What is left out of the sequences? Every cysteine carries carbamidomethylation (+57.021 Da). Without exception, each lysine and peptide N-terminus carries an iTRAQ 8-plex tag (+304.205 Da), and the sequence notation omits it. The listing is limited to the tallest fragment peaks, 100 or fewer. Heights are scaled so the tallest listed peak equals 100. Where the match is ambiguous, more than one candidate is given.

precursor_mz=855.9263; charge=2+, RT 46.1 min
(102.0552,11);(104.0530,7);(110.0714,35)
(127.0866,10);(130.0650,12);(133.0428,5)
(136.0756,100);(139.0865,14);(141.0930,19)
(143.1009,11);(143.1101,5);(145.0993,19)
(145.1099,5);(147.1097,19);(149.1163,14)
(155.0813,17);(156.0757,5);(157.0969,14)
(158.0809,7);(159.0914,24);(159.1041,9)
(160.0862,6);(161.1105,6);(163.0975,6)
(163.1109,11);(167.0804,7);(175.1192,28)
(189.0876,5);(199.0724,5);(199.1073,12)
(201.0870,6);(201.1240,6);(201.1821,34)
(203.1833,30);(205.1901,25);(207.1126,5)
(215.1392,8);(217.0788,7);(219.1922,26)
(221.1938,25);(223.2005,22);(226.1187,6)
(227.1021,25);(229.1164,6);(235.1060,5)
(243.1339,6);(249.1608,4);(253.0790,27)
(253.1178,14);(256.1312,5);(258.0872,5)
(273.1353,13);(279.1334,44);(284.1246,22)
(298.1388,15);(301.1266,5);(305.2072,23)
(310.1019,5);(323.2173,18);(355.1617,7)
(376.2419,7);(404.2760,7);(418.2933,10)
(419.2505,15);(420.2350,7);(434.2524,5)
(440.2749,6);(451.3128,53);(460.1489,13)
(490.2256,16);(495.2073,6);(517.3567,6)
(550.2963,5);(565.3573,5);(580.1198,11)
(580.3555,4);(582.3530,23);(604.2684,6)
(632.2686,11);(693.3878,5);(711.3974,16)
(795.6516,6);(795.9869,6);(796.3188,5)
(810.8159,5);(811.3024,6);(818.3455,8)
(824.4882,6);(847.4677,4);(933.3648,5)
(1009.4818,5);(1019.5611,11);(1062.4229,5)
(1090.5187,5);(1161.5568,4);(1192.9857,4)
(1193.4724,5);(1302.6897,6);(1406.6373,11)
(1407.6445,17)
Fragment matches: y1 = 175.1192, y4 = 490.2256, y9 = 1090.5187, y10 = 1161.5568, b2 = 550.2963, E immonium = 102.0552, M immonium = 104.0530, C(cam) immonium = 133.0428
Candidate: NMACLVLDEADR, high, 90%
Modifications: only the fixed ones | Formula: C63[13C]7H119N20[15N]O24S2 | Calculated mass: 1709.8383 Da | Precursor error: -0.2 ppm | Matched intensity: 7% | Protein match: ATP-dependent RNA helicase (C7M84_025217, A0A423TYW5) | Precursor neutral mass: 1709.838 Da | Order taken from the database: N1-M2, C4-D8, E9-D11

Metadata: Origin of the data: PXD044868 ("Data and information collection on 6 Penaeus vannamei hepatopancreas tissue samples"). Source organism: Penaeus vannamei. Sample conditions: material: hepatopancreas; treatment: white spot syndrome virus infection; time: 12 h post infection. Proteins were cut into peptides with trypsin. The spectra were recorded on Q Exactive HF.